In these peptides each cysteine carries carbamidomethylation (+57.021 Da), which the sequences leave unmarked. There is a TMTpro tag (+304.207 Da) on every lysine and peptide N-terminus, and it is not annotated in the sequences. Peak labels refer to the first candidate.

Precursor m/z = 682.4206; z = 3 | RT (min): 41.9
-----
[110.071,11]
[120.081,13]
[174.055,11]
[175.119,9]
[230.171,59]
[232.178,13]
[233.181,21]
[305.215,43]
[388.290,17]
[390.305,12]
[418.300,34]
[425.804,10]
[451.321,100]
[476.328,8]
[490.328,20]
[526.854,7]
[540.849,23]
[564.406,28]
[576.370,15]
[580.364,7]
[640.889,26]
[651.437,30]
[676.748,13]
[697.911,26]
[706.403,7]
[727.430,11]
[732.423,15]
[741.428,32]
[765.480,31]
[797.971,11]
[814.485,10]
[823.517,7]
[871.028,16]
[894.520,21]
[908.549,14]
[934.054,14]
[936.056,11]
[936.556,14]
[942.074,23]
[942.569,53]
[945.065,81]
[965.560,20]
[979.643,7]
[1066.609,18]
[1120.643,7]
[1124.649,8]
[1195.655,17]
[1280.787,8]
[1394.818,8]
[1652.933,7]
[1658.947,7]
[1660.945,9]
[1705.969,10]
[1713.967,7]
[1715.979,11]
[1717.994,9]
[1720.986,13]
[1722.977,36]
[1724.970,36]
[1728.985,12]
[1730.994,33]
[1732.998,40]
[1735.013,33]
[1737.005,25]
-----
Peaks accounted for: 451.321 (y1), 305.215 (whole tag), 418.300 (b1), 741.428 (b8^2), 765.480 (y4), 651.437 (y3), 564.406 (y2), 697.911 (b7^2), 640.889 (b6^2), 540.849 (b4^2), 894.520 (y5), 490.328 (b3^2), 965.560 (y6), 1066.609 (y7), 1195.655 (y8), 576.370 (b5^2), 732.423 (b8-18^2), 676.748 (p-17^3), 390.305 (a1), 797.971 (b9^2), 814.485 (y9^2), 425.804 (b2^2), 1394.818 (b7), 979.643 (b3)
Match: LKETAENSLK
Certainty: confident, 99%
PTMs: only the fixed ones
Formula: C72[13C]21H160N16[15N]6O27
Calculated monoisotopic mass: 2044.2350 Da
Precursor error: +2.4 ppm
Protein: Heat shock protein 105 kDa (HSPH1, Q92598)
Position in protein: 125-134
Protein's organism: Homo sapiens
Neutral mass: 2044.240 Da

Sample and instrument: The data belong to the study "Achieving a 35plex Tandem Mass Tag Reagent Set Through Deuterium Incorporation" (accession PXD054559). Organism of origin: Homo sapiens. Sample conditions: material: cells. Protease: trypsin. Dissociation method: HCD.